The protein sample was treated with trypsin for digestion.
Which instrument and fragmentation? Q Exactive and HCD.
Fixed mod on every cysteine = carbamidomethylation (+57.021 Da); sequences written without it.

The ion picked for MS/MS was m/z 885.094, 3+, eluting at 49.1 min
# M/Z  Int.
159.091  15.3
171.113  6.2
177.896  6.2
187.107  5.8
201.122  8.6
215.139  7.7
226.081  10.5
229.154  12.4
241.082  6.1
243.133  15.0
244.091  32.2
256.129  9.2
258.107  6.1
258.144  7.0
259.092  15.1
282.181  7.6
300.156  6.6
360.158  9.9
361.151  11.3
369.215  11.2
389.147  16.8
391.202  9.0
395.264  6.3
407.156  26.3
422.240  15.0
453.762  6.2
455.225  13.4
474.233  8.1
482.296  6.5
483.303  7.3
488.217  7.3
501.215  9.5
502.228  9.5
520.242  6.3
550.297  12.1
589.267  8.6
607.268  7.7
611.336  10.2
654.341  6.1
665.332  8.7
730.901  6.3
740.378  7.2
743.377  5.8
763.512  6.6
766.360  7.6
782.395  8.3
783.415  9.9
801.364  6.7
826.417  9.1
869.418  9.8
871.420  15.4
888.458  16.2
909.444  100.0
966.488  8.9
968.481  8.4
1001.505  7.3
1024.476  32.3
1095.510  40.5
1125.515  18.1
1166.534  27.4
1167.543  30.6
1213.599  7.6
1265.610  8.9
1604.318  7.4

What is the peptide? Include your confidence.
ENYISPALLEEEVAADPFDQFQK
Estimated probability: 0.99

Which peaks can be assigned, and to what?
VA internal at 171.113, IS internal at 201.122, LE-CO internal at 215.139, b2-H2O+ at 226.081, EE-H2O internal at 241.082, LE internal at 243.133, b2+ at 244.091, SPA internal at 256.129, AAD internal at 258.107, y2-NH3+ at 258.144, EE internal at 259.092, PAL internal at 282.181, EVA internal at 300.156, DPF internal at 360.158, ISPA internal at 369.215, b3-H2O+ at 389.147, PALL internal at 395.264, b3+ at 407.156, y3+ at 422.240, y7++ at 455.225, PFDQ internal at 488.217, LEEE internal at 501.215, b4-H2O+ at 502.228, b4+ at 520.242, y4+ at 550.297, b5-H2O+ at 589.267, b5+ at 607.268, y5+ at 665.332, b8-NH3+ at 871.420, b8+ at 888.458, y7+ at 909.444, y17-H2O++ at 966.488, y8+ at 1024.476, y9+ at 1095.510, y10+ at 1166.534, y10+ isotope at 1167.543, y11+ at 1265.610